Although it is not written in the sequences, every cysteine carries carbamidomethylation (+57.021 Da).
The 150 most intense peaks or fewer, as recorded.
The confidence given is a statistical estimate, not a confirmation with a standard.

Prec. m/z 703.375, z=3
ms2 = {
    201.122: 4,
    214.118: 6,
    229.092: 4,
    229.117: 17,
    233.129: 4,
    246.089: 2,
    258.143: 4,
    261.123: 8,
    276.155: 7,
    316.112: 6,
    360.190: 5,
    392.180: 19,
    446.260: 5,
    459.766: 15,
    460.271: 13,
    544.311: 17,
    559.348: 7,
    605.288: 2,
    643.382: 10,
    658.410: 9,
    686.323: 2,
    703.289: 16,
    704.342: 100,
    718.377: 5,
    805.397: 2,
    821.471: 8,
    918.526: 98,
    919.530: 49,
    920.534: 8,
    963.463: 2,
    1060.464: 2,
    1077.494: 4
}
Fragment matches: 276.155 is y2 +EK | 446.260 is y4 +AV | 559.348 is y5 +L | 658.410 is y6 +V | 821.471 is y7 +Y | 918.526 is y8 +P | 459.766 is y8²⁺ | 229.117 is b2 +ID | 392.180 is b3 +Y | 718.377 is b7 | 963.463 is b9 +MN | 1077.494 is b10 +N | 258.143 is y2-H2O | 1060.464 is b10-NH3 | 201.122 is a2 | 214.118 is int. GGV | 229.092 is int. NN | 233.129 is int. PY-CO | 246.089 is int. MN | 261.123 is int. PY | 360.190 is int. PYV | 544.311 is int. PYVLA | 643.382 is int. PYVLAV | 460.271 is y8²⁺ iso1 | 919.530 is y8 iso1 | 920.534 is y8 iso2
Putative IDs: {"IDYLGGVMNNLPYVLAVEK": "near certain, 99%"}
PTMs: none
Bond coverage: 11 of 18
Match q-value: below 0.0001
Source protein: NADH-quinone oxidoreductase subunit C/D (nuoC, Q88FH5)
Protein's organism: Pseudomonas putida
Measured neutral mass: 2107.103 Da

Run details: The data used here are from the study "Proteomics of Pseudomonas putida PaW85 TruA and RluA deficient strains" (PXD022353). Derived from Pseudomonas putida KT2440. Experimental condition: strain: PaW85 (KT2440 isogenic); material: whole cells; genotype: wild type; medium: M9 glucose + casamino acids; time: mid-log phase. Protein digestion was performed with trypsin. Mass spectrometer used: LTQ Orbitrap XL.